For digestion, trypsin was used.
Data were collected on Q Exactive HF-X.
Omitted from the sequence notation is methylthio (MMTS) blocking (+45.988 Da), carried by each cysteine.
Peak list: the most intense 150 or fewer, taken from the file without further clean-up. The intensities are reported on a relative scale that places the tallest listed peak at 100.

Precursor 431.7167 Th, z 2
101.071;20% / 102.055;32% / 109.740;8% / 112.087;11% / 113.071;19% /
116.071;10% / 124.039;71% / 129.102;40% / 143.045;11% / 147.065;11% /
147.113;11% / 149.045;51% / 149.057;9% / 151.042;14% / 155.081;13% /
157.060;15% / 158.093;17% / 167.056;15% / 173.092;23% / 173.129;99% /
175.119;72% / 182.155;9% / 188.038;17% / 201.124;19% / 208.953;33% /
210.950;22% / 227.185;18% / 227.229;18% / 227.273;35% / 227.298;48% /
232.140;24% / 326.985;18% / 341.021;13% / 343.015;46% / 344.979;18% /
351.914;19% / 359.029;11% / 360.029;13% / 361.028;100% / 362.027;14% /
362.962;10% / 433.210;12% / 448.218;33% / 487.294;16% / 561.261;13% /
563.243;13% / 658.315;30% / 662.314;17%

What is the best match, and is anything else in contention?
TVVDSEGR [confident]

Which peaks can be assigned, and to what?
imm. E = 102.055; imm. R-NH3 = 112.087; y1-NH3 = 158.093; a2 = 173.129; y1 = 175.119; b2 = 201.124; y2 = 232.140; y4 = 448.218; y5 = 563.243; y6 = 662.314

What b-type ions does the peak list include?
b2.